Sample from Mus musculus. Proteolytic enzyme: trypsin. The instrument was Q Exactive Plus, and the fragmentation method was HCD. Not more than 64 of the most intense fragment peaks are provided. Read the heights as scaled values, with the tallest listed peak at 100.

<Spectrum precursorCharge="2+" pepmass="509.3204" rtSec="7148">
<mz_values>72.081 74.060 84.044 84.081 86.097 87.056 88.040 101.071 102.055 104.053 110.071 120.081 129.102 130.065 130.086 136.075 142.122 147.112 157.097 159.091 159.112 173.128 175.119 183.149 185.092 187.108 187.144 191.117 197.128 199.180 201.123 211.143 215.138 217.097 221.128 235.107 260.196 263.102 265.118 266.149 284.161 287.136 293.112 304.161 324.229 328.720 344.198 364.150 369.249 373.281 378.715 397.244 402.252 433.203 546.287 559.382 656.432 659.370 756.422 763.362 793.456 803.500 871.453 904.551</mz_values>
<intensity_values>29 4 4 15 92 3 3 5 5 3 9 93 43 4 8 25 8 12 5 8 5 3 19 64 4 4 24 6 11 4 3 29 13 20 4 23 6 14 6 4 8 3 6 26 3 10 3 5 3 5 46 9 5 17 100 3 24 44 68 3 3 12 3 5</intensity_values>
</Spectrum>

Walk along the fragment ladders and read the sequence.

Given a precursor m/z of 509.3204 and a charge of 2+, the neutral mass equals 1016.626 Da.

Start at 19.018 (water plus a proton) and follow the y series from the C-terminus:
y1 147.112: +128.094 = K
y2 260.196: +113.084 = L/I
y3 373.281: +113.085 = L/I
y5 559.382: +186.101 = a gap that could be S + V
y6 656.432: +97.050 = P
y7 803.500: +147.068 = F
y8 904.551: +101.051 = T
Spacing between the final y ion and MH+: 113.08 = L/I

b series (read from the N-terminus; start 1.007, a proton):
b2 215.138: +214.131 = a gap that could be L/I + T
b? 546.287: +331.149 = an unresolved gap

The complement of y 559.382 lies 87.03 from b 546.287: S
The complement of y 373.281 lies 99.07 from b 546.287: V

matched_peptide = ITFPSVILK; calculated_mass = 1016.627 Da. These steps cannot tell L from I.

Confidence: 0.99
Interpreted peaks: imm V at 72.081, imm T at 74.060, imm K-NH3 at 84.081, imm L/I at 86.097, imm F at 120.081, y1-H2O at 129.102, y1-NH3 at 130.086, y1 at 147.112, internal PS-CO at 157.097, internal SV-CO at 159.112, internal PS at 185.092, internal SV at 187.108, a2 at 187.144, b2-H2O at 197.128, b2 at 215.138, y2 at 260.196, internal PSV-H2O at 266.149, internal PSV at 284.161, y6²⁺ at 328.720, b3-H2O at 344.198, y3 at 373.281, internal PSVI at 397.244, y7²⁺ at 402.252, b5 at 546.287, y5 at 559.382, y6 at 656.432, y7 at 803.500, y8 at 904.551